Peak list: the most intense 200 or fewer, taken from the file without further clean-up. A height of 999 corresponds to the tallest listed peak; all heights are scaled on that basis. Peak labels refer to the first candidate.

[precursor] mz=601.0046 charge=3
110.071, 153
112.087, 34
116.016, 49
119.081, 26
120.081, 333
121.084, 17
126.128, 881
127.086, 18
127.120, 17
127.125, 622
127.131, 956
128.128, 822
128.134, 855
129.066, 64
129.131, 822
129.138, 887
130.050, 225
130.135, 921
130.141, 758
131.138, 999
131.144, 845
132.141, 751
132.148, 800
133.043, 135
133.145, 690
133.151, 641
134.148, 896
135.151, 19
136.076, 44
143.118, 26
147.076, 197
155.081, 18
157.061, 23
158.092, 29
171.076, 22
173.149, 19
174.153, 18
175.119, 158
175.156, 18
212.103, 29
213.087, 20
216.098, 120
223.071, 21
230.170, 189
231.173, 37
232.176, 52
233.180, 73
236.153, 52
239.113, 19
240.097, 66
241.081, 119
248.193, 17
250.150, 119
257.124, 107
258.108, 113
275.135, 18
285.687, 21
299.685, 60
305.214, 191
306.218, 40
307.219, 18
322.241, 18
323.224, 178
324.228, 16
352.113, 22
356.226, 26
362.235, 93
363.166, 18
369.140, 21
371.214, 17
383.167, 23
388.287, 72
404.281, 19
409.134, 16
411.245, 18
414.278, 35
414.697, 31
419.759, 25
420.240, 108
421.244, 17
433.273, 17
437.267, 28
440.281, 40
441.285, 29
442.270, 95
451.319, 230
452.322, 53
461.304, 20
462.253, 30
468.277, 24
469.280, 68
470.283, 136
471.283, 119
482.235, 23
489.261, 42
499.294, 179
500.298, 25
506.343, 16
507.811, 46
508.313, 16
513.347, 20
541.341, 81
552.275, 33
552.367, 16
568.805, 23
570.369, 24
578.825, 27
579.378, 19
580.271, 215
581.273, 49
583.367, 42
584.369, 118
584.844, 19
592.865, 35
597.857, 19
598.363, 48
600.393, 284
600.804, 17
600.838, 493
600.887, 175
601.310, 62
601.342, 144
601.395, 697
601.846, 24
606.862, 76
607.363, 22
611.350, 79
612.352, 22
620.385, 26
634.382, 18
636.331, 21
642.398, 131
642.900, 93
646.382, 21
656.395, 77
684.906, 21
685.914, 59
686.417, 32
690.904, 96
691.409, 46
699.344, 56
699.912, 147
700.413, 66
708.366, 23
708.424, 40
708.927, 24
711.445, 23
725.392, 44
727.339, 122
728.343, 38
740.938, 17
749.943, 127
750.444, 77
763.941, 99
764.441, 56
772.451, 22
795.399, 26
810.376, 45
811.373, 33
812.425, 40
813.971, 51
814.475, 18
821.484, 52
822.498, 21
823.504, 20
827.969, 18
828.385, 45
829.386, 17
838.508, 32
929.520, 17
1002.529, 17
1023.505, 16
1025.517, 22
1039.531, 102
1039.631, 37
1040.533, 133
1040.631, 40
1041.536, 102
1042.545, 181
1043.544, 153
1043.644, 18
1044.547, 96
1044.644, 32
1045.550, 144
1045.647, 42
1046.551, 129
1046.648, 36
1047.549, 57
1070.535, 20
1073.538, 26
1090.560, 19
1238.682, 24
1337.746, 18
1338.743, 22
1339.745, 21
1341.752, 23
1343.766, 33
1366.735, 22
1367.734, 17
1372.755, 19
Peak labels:
147.076: y(1) +Q
275.135: y(2) +Q
1090.560: y(9)
362.235: b(1) +(tmtpro)-G
499.294: b(2) +H
250.150: b(2)(2+)
598.363: b(3) +V
299.685: b(3)(2+)
711.445: b(4) +L
356.226: b(4)(2+)
507.811: b(6)(2+) +FR
606.862: b(8)(2+) +PT
656.395: b(9)(2+) +V
699.912: b(10)(2+) +S
763.941: b(11)(2+) +Q
827.969: b(12)(2+) +Q
129.066: y(1)-H2O
257.124: y(2)-H2O
258.108: y(2)-NH3
1073.538: y(9)-NH3
597.857: b(8)-H2O(2+)
690.904: b(10)-H2O(2+)
570.369: a(3)
110.071: imm(H)
112.087: imm(R-NH3)
120.081: imm(F)
305.214: intact tag
126.128: reporter
127.120: reporter
127.125: reporter
127.131: reporter
128.128: reporter
128.134: reporter
129.131: reporter
129.138: reporter
130.135: reporter
130.141: reporter
131.138: reporter
131.144: reporter
132.141: reporter
132.148: reporter
133.145: reporter
133.151: reporter
134.148: reporter
135.151: reporter
121.084: imm(F) isotope
306.218: intact tag isotope
307.219: intact tag 2nd isotope
500.298: b(2) isotope
508.313: b(6)(2+) isotope
607.363: b(8)(2+) isotope
691.409: b(10)-H2O(2+) isotope
700.413: b(10)(2+) isotope
764.441: b(11)(2+) isotope
Likeliest peptide: (tmtpro)-GHVLFRPTVSQQQ (0.99)
PTMs: a TMTpro tag on the N-terminus; Monoisotopic mass: 1799.9967 Da; Precursor mass error: -2.6 ppm; Share of listed intensity explained: 64%; From protein: Inter-alpha-trypsin inhibitor heavy chain H1 (ITIH1, P19827); Protein positions: 230-242; Organism: Homo sapiens; Neutral mass: 1799.992 Da; Order taken from the database: F5-R6, P7-T8

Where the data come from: The sample comes from Homo sapiens. Proteins were cut into peptides with trypsin. Precursors were fragmented using HCD; instrument: Orbitrap Exploris 480.